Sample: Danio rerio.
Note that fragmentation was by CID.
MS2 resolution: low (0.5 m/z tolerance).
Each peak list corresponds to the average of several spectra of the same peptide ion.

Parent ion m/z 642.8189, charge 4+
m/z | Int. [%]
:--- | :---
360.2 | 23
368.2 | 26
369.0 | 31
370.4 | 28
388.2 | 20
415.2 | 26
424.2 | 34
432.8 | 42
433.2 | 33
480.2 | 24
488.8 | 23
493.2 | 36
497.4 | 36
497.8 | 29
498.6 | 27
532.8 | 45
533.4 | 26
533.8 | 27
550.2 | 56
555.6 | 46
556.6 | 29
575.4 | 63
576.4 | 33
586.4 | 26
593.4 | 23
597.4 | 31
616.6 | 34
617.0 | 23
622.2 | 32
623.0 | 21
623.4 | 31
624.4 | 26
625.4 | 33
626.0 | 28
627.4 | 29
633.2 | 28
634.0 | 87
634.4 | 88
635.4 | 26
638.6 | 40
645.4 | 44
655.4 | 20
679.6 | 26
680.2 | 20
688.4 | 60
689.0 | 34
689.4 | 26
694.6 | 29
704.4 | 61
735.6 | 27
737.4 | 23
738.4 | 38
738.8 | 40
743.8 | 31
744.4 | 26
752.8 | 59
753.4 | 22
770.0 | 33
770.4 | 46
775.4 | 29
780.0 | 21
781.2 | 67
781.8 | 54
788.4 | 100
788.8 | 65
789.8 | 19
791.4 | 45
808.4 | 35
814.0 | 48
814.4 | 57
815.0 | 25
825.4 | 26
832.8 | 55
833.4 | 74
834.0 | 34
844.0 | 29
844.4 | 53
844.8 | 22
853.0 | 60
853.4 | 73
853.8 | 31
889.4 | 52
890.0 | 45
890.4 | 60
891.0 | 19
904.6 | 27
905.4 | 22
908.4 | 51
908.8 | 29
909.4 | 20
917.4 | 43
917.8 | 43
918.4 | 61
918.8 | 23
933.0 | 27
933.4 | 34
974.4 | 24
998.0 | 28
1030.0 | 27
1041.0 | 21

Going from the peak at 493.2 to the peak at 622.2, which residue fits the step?
The gap is 129.0, which matches glutamate (E), residue mass 129.0.

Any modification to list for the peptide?
Nope.

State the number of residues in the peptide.
Its length is 22 residues.

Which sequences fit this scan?
- KVQHELEEAEERADISESQVNK, very high, 99%

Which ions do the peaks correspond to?
y3 (360.2), b6²⁺ (368.2), b4 (493.2), y5 (575.4), b5 (622.2), p-H2O⁴⁺ (638.6), y12²⁺ (688.4), y6 (704.4), b6 (735.6), y13²⁺ (752.8), y14²⁺ (788.4), y7 (791.4), b14²⁺ (832.8), y15²⁺ (853.4), b15²⁺ (889.4), y8 (904.6), y16²⁺ (917.4), b16²⁺ (933.0), b18²⁺ (1041.0)